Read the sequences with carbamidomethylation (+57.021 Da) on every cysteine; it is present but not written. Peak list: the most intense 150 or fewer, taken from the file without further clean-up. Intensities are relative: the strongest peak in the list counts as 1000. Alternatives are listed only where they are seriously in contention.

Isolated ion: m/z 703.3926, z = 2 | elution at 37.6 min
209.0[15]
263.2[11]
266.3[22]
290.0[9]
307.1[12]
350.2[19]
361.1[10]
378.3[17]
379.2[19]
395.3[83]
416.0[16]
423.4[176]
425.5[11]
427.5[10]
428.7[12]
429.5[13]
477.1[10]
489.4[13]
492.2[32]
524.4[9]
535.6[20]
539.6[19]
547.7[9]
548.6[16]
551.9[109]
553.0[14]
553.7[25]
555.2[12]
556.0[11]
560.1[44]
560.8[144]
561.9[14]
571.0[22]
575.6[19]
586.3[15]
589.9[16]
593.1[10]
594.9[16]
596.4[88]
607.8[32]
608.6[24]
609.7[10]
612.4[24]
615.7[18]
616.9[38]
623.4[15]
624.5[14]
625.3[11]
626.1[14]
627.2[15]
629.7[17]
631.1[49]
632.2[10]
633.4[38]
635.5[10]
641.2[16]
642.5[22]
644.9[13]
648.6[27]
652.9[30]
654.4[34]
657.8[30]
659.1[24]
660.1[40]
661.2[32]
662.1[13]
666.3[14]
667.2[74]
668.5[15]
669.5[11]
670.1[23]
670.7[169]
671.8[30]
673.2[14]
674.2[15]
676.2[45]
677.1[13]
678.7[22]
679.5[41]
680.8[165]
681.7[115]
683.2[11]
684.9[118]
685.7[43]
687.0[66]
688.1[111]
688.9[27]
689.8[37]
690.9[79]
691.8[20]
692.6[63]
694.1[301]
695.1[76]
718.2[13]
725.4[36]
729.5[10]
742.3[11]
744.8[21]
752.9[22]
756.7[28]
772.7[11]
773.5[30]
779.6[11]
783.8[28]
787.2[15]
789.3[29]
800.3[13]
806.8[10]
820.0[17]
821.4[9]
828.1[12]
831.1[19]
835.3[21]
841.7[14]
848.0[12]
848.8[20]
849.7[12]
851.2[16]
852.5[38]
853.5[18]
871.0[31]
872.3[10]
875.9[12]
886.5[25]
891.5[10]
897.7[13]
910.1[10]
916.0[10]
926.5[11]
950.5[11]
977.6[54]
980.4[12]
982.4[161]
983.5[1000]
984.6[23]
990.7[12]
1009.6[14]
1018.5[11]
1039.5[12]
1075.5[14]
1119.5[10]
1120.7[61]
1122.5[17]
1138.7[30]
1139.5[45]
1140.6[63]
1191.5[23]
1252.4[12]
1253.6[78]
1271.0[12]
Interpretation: TLAHPISQEYLK(+6) (very high)
Modified residues: a heavy SILAC label on K12 | Molecular formula: C58[13C]6H102N16O19 | Calculated monoisotopic mass: 1404.7708 Da | Precursor mass error: -0.1 ppm | Share of listed intensity explained: 40% | Bond coverage: 9 of 11 | Measured neutral mass: 1404.771 Da | Residues the ladder does not order: S7-E9
Labelled peaks:
266.3,y2
395.3,a4
423.4,b4
551.9,y9-H2O 2+
560.8,y9 2+
596.4,y10 2+
633.4,b6
652.9,y11 2+
694.1,prec-H2O 2+
773.5,y6
886.5,y7
977.6,b9
983.5,y8
984.6,y8 isotope
1120.7,y9
1140.6,b10
1253.6,b11

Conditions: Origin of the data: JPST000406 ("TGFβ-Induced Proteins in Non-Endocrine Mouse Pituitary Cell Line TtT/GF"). The origin of the sample is Mus musculus. Conditions of this sample: strain: TtT/GF; material: cultured cells; silac mix: vehicle (light) and TGFβ (heavy); fraction: fraction 14. Digestion: trypsin. The instrument in this experiment was LTQ Orbitrap. Fragment masses are of low resolution, good to about 0.5 m/z.